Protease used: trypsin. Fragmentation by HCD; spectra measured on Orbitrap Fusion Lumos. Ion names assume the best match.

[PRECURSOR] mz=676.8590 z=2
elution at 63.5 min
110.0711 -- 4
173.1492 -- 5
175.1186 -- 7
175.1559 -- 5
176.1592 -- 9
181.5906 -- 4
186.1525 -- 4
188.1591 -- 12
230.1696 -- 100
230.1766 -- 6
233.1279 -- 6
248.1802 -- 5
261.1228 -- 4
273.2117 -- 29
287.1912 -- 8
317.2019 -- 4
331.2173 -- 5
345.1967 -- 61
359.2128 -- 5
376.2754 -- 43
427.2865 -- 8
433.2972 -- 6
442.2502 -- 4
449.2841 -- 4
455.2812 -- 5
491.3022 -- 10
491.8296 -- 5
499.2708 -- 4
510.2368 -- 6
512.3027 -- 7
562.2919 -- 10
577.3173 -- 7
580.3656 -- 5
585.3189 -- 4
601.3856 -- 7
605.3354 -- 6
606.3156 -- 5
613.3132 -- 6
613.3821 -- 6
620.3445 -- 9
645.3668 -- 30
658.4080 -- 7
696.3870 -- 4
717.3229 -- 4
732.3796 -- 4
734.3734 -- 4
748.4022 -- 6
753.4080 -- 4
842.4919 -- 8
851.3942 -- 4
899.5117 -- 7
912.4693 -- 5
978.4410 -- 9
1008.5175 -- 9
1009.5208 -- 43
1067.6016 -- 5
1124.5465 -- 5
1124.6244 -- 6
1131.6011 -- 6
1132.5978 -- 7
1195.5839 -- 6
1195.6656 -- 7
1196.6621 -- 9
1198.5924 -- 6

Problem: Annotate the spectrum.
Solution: 376.2754 is y1 +K[TMT6plex], 491.3022 is y2 +D, 620.3445 is y3 +E, 748.4022 is y4 +Q, 1008.5175 is y6 +PY, 345.1967 is b1 +[TMT6plex]-D, 442.2502 is b2 +P, 317.2019 is a1, 577.3173 is a3, 230.1696 is intact tag

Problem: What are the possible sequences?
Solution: [TMT6plex]-DPYQEDK[TMT6plex]
Match confidence: near certain, 99%
Other contenders: none

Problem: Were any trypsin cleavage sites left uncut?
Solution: None present.

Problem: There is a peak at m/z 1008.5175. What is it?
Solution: What appears at m/z 1008.5175 is y6, namely the last 6 residues (PYQEDK), charge 1+.

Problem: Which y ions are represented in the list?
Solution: y1, y2, y3, y4 and y6.